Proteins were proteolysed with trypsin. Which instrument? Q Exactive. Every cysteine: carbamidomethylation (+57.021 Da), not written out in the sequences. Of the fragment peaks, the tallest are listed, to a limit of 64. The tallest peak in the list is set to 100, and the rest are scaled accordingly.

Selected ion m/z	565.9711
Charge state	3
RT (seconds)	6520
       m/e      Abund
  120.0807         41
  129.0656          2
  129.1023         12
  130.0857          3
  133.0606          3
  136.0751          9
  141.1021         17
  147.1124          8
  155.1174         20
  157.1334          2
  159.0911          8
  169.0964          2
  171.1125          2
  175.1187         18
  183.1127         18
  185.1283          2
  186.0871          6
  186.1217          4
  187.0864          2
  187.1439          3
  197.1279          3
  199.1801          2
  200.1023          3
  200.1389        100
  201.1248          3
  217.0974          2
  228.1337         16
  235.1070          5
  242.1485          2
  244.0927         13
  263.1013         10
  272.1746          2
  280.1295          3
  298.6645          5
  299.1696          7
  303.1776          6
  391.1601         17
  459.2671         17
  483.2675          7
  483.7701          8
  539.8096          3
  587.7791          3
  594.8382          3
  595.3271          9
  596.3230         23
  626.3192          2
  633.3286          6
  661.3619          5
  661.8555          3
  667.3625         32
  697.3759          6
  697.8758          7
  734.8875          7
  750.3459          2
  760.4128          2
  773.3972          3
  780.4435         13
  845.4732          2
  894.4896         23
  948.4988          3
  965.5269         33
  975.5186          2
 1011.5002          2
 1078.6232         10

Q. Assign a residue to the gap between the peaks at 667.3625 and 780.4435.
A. The two peaks differ by 113.0810; this matches leucine or isoleucine (L/I), residue mass 113.0841.

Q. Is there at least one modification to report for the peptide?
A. No modifications to list.

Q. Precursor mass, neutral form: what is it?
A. Multiplying (m/z − 1.00728) by 3 gives a neutral mass of 1694.891 Da.

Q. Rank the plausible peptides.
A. NIFDQIANLAHGVQR, probability 99%

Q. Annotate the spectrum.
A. 175.1187 (y1), 303.1776 (y2), 459.2671 (y4), 596.3230 (y5), 298.6645 (y5 2+), 667.3625 (y6), 780.4435 (y7), 894.4896 (y8), 965.5269 (y9), 483.2675 (y9 2+), 539.8096 (y10 2+), 734.8875 (y13 2+), 228.1337 (b2), 948.4988 (y9-NH3), 595.3271 (y11-NH3 2+), 200.1389 (a2), 157.1334 (internal IA-CO), 185.1283 (internal IA), 186.0871 (internal AN), 235.1070 (internal FD-CO), 242.1485 (internal QI), 244.0927 (internal DQ), 263.1013 (internal FD), 299.1696 (internal IAN), 391.1601 (internal FDQ), 120.0807 (imm. F), 483.7701 (y9 2+ M+1)

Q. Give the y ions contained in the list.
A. y1, y2, y4, y5, y6, y7, y8, y9, y10 and y13.

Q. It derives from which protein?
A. Calponin-homology (CH) domain-containing protein (PANT1444_LOCUS3014, A0A7S0E3N6), residues 46 to 60.

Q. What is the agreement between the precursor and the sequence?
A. The calculated m/z is 565.9690, so the error is +3.7 ppm.